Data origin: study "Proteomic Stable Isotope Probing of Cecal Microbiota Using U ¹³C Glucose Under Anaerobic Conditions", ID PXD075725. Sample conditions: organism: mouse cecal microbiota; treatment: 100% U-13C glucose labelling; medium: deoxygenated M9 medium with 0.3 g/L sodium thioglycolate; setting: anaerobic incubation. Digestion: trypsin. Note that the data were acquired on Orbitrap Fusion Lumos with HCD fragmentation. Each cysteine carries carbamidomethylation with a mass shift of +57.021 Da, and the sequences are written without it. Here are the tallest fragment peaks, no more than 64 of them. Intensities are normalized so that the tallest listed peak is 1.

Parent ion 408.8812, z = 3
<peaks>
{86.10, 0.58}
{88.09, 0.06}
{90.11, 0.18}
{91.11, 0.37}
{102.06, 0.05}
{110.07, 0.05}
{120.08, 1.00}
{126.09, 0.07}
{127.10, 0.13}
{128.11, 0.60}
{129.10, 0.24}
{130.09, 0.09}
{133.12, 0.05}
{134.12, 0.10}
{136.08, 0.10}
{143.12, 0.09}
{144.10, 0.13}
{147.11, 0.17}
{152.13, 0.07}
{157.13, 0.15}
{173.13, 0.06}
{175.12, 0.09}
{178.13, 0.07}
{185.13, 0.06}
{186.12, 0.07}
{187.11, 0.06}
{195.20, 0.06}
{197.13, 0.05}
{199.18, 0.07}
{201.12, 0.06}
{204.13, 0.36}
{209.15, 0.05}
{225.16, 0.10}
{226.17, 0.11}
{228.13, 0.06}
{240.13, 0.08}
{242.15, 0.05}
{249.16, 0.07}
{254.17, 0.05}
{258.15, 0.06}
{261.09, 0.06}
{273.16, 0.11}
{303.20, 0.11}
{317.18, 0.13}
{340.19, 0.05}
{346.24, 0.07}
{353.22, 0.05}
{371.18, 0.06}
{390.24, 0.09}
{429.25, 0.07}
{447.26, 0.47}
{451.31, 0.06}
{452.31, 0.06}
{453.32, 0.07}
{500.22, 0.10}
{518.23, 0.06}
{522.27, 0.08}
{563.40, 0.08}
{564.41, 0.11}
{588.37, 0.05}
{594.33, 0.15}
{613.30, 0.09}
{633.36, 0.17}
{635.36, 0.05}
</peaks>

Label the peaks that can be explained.
immonium L/I 86.10
a1 102.06
immonium F 120.08
y1-H2O 129.10
y1-NH3 130.09
y1 147.11
y2-H2O 186.12
y2-NH3 187.11
y2 204.13
b2-H2O 240.13
b2 258.15
int(ME) 261.09
y3 303.20
b3-H2O 371.18
y4 390.24
y5-H2O 429.25
y5 447.26
b4-H2O 500.22
b4 518.23
y6 594.33
b5-H2O 613.30

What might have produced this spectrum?
EKMELFGSVGK
Confidence: 0.99

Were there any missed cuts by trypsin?
1 missed: after K2.

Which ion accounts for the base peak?
The signal at m/z 120.08 corresponds to immonium F, namely the immonium ion of phenylalanine.